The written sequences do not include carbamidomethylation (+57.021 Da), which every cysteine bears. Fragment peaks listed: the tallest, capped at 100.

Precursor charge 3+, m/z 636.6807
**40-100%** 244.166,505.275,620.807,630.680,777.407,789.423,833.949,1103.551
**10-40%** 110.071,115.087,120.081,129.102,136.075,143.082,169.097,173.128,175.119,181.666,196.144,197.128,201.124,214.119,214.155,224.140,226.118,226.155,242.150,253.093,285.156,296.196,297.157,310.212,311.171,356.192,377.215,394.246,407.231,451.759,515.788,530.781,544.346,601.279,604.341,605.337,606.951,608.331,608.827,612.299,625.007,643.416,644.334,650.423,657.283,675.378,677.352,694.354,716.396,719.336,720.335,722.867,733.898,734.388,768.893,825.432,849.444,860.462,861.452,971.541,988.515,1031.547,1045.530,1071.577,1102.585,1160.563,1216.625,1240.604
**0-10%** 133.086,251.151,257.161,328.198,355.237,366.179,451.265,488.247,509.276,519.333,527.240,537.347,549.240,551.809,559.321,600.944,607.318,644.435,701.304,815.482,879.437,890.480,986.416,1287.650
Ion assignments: y1 = 175.119; y3 = 377.215; y4 = 505.275; y5 = 604.341; y6 = 675.378; y7 = 789.423; y8 = 860.462; y9 = 988.515; y10 = 1103.551; y11 = 1240.604; y11^2+ = 620.807; y12^2+ = 677.352; y13^2+ = 733.898; y14^2+ = 777.407; y15^2+ = 833.949; y16^2+ = 890.480; b2 = 242.150; b3 = 355.237; y4-NH3 = 488.247; y11-NH3^2+ = 612.299; y14-NH3^2+ = 768.893; y15-NH3^2+ = 825.432; b2-H2O = 224.140; b5-H2O = 537.347; b6-H2O = 650.423; b7-H2O^2+ = 394.246; b8-H2O^2+ = 451.759; b9-NH3 = 1031.547; b9-H2O^2+ = 515.788; b10-NH3 = 1102.585; b11-NH3 = 1216.625; b11-H2O^2+ = 608.331; b11-NH3^2+ = 608.827; b12-NH3^2+ = 644.334; a2 = 214.155; precursor-H2O^3+ = 630.680; int(IS-CO) = 173.128; int(IS) = 201.124; int(IH) = 251.151; int(HD) = 253.093; int(IHD) = 366.179; int(SLIH) = 451.265; immonium H = 110.071
Peptide: QLISLIHDQANAVQTTR
Match probability: 0.99
Other candidates: none found
Molecular formula: C81H138N26O27 | Theoretical neutral mass: 1907.0225 Da | Matched intensity: 60% | Protein match: ESX-1 secretion-associated protein EspA (espA, P9WJE1) | Taxon: Mycobacterium tuberculosis | Measured neutral mass: 1907.020 Da | Order not fixed by the main ion series: none
Probable second peptide in the scan: AAAAAPQAPPKPADTAAAGNGVVAALAAK (4+, m/z 636.10): b2 = 143.082; b3 = 214.119; b4 = 285.156; b5 = 356.192; y6 = 544.346; y7 = 643.416

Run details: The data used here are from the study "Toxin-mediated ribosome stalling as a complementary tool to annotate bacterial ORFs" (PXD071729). Taxonomy: Mycobacterium tuberculosis H37Rv. enzyme=trypsin. Mass spectrometer used: Orbitrap Eclipse.